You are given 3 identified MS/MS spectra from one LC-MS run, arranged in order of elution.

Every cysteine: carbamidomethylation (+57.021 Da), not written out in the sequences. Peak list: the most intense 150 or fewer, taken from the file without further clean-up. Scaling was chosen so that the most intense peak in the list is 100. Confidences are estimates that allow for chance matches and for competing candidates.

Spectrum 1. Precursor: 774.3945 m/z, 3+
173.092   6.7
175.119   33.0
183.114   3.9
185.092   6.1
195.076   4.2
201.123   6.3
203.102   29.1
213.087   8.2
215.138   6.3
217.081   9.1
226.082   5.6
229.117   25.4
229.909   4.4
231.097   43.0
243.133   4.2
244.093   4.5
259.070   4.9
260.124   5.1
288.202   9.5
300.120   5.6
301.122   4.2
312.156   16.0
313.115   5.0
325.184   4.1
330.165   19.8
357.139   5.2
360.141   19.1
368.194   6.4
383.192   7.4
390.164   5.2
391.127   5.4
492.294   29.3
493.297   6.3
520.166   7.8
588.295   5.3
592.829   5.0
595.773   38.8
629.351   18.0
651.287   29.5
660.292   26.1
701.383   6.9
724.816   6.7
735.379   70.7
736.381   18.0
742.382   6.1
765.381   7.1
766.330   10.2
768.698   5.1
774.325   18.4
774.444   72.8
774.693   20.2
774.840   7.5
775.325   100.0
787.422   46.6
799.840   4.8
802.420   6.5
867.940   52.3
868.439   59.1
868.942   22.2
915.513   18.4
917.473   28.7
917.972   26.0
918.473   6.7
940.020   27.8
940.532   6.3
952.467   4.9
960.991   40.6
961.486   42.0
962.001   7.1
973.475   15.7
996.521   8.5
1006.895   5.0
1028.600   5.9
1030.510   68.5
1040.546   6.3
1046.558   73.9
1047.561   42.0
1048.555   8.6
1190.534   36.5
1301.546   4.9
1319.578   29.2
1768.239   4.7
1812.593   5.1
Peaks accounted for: y1 175.119, y6 735.379, y6^2+ 368.194, y9 1046.558, y16^2+ 867.940, y17^2+ 917.473, y18^2+ 960.991, y19^2+ 996.521, b2 229.117, b3 330.165, y11-18^2+ 629.351, y18-17^2+ 952.467, b3-18 312.156, b4-18 383.192, a2 201.123, internal-TAS 260.124, y6 iso1 736.381, y16^2+ iso1 868.439, y16^2+ iso2 868.942, y17^2+ iso1 917.972, y17^2+ iso2 918.473, y18^2+ iso1 961.486, y9 iso1 1047.561, y9 iso2 1048.555
Call: LDTASVGSSNNTKPTIPSTQFR
Chance of being right: 90%
Mods: none; Mass error: -1.8 ppm; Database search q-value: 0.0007; Source protein: Vinculin (TRIADDRAFT_58513, B3S2X0); Stretches of unproven order: L1-D2, G7-K13, P14-I16, P17-F21

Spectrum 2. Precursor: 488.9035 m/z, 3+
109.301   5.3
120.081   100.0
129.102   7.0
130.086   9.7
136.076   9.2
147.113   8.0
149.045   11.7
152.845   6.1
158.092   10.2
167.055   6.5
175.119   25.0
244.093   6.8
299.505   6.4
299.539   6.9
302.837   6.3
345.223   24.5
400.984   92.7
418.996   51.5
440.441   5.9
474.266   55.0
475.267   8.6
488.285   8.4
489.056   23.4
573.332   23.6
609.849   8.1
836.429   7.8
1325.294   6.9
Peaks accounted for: y1 175.119, y3 345.223, y4 474.266, y5 573.332, b2 244.093, y1-17 158.092, F immonium 120.081, y4 iso1 475.267
Call: DQGSLEDFVEGLR
Chance of being right: 90%
Mods: none; Mass error: -0.4 ppm; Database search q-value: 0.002; Source protein: EF-hand domain-containing protein (TRIADDRAFT_60842, B3S9B3); Stretches of unproven order: D1-Q2, G3-F8, G11-L12

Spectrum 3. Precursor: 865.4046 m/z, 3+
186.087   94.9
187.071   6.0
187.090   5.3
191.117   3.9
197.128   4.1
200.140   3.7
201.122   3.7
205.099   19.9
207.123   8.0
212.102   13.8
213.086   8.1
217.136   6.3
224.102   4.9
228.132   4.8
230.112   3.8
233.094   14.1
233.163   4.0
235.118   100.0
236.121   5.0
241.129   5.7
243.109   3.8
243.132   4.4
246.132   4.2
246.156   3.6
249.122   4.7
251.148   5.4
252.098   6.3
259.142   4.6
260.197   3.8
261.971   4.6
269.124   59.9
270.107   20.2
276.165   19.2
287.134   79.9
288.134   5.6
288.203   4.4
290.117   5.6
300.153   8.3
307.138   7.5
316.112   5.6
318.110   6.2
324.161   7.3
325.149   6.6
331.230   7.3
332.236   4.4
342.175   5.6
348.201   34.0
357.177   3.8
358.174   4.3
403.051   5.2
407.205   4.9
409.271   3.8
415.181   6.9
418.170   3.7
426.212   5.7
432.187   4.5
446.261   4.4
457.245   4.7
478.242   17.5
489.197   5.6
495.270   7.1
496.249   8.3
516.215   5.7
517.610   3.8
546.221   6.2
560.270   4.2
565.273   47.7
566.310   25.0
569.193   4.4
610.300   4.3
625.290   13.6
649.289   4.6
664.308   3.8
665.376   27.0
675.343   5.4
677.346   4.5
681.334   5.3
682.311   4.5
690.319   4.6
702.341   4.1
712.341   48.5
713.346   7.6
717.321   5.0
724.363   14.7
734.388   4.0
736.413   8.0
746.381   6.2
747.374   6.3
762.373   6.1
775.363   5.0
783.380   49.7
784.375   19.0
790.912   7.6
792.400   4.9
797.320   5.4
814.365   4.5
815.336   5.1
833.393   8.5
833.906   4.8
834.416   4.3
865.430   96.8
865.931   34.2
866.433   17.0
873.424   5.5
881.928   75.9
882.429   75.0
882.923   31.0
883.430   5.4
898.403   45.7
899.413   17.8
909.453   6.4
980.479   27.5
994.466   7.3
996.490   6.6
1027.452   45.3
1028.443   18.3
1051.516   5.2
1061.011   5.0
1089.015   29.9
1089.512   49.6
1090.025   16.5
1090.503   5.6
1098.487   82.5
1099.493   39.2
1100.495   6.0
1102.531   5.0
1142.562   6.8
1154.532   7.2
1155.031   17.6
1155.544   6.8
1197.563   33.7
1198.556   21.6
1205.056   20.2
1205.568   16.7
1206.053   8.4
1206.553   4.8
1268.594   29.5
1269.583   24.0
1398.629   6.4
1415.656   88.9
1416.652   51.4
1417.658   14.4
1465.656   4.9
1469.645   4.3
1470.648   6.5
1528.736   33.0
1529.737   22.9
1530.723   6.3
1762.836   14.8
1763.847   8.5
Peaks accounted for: y2 276.165, y3 407.205, y4 478.242, y5 565.273, y6 712.341, y7 783.380, y8 898.403, y9 1027.452, y10 1098.487, y11 1197.563, y12 1268.594, y13 1415.656, y14 1528.736, y16 1762.836, y16^2+ 881.928, y20^2+ 1089.015, y21^2+ 1154.532, y22^2+ 1205.056, b2 186.087, b3 287.134, b4 418.170, b7 717.321, y13-17 1398.629, y16-17^2+ 873.424, b3-18 269.124, b3-17 270.107, b13-18^2+ 690.319, a3 259.142, internal-GE 187.071, internal-TM-28 205.099, internal-PH-28 207.123, internal-QT-18 212.102, internal-DP 213.086, internal-QT 230.112, internal-TM 233.094, internal-PH 235.118, internal-EL 243.132, internal-HI 251.148, internal-TMG 290.117, internal-GEL 300.153, internal-AED 316.112, internal-MGE 318.110, internal-PHI 348.201, internal-GELD 415.181, internal-PHIF 495.270, internal-PHIFA 566.310, internal-PHIFAV 665.376, b2 iso1 187.090, internal-PH iso1 236.121, b3 iso1 288.134, y6 iso1 713.346, y16^2+ iso1 882.429, y16^2+ iso2 882.923, y16^2+ iso3 883.430, y8 iso1 899.413, y20^2+ iso1 1089.512, y10 iso1 1099.493, y10 iso2 1100.495, y21^2+ iso1 1155.031, y22^2+ iso1 1205.568, y13 iso1 1416.652, y13 iso2 1417.658, y14 iso1 1529.737, y16 iso1 1763.847
Call: GQTMGELDPHIFAVAEDAFSAMTR
Chance of being right: 99%
Mods: none; Mass error: -0.8 ppm; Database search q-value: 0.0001; Source protein: Myosin motor domain-containing protein (TRIADDRAFT_24346, B3RU37); Stretches of unproven order: G1-Q2, G5-L7, P9-H10, T23-R24

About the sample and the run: The origin of the sample is Trichoplax sp. H2. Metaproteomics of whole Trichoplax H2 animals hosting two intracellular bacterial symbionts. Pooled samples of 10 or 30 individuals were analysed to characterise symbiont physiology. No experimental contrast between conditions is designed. FASP digestion of pooled Trichoplax (10 or 30 animals), 0.8-3 ug peptide, nanoLC 75 cm C18 column with 460 min gradient, Q Exactive Plus. The proteins were cleaved with trypsin. The method of fragmentation was HCD.